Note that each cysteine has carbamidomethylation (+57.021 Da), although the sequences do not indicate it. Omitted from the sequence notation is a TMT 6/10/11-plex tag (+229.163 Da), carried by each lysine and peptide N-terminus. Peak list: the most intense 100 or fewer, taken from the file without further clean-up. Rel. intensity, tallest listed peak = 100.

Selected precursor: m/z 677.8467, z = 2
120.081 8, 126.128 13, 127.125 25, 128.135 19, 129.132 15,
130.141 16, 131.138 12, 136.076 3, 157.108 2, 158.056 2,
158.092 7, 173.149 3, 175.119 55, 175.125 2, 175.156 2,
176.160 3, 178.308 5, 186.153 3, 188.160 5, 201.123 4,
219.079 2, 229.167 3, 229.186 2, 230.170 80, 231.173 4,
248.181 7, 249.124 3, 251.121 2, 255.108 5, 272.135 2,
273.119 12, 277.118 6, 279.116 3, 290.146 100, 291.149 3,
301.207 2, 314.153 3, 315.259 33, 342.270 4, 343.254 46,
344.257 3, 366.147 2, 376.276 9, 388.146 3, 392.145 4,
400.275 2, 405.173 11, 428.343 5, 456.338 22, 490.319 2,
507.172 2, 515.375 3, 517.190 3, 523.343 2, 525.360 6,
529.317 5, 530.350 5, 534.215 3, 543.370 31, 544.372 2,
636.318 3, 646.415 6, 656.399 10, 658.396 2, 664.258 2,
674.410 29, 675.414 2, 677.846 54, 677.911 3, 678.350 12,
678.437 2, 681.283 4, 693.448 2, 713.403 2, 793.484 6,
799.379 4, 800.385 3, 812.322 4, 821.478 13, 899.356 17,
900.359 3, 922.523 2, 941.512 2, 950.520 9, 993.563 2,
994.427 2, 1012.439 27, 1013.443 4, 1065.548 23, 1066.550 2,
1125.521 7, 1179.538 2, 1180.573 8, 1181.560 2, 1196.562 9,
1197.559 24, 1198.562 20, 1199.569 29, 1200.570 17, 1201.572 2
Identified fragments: y1 175.119 | y2 290.146 | y3 405.173 | y4 534.215 | y5 681.283 | y6 812.322 | y7 899.356 | y8 1012.439 | b1 343.254 | b2 456.338 | b3 543.370 | b4 674.410 | b5 821.478 | b6 950.520 | b7 1065.548 | b8 1180.573 | y1-H2O 157.108 | y1-NH3 158.092 | y2-H2O 272.135 | y2-NH3 273.119 | y3-NH3 388.146 | y4-NH3 517.190 | y5-NH3 664.258 | y8-H2O 994.427 | b3-H2O 525.360 | b4-H2O 656.399 | a1 315.259 | a2 428.343 | a3 515.375 | a4 646.415 | a5 793.484 | a6 922.523 | p++ 677.846 | int. IS 201.123 | int. SM 219.079 | int. FE-CO 249.124 | int. MF-CO 251.121 | int. FE 277.118 | int. MF 279.116 | int. SMF 366.147 | int. FED 392.145 | int. FEDD 507.172 | imm. F 120.081 | cleaved tag 230.170 | reporter ion 126.128 | reporter ion 127.125 | reporter ion 128.135 | reporter ion 129.132 | reporter ion 130.141 | reporter ion 131.138 | cleaved tag isotope 231.173 | y2 isotope 291.149 | b1 isotope 344.257 | b3 isotope 544.372 | b4 isotope 675.414 | p++ isotope 678.350 | y7 isotope 900.359 | y8 isotope 1013.443 | b7 isotope 1066.550
Interpretation: IISMFEDDR
Certainty: 0.99
Modified residues: only the fixed ones
Formula: C56[13C]4H96N13[15N]O19S
Precursor error: -1.0 ppm
Share of listed intensity explained: 79%
Bond coverage: 8 of 8
Organism: Mus musculus
Peptide ends: one end was not made by the enzyme

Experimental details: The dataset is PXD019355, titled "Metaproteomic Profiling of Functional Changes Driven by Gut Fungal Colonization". Sample organism: Mus musculus. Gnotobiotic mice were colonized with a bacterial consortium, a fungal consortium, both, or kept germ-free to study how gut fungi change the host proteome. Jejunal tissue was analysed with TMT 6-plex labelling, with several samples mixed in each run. Recorded for this sample: material: jejunal tissue. Protease for the digest: trypsin. Fragmentation was carried out by HCD, with Orbitrap Fusion Lumos as the instrument.